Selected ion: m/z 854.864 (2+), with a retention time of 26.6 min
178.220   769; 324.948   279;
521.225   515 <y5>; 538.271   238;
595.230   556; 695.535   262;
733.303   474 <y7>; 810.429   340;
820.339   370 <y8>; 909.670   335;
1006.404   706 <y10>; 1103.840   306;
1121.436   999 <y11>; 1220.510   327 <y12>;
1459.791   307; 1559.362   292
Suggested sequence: SSINSVDGESPN[+0.9840]GSSDR
Estimated confidence: 0.90
Modifications: deamidation on N12
Theoretical neutral mass: 1707.7184 Da
Protein's organism: Homo sapiens
Precursor neutral mass: 1707.713 Da

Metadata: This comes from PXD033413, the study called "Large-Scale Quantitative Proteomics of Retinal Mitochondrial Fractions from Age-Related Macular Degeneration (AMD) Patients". Taxonomy: Homo sapiens. Sample details: material: retinal pigment epithelium, organelle-enriched fraction; clinical group: early AMD (Minnesota Grading System stage 2). Peptides were produced with trypsin as the protease. The mass spectrometer was Orbitrap Fusion Lumos.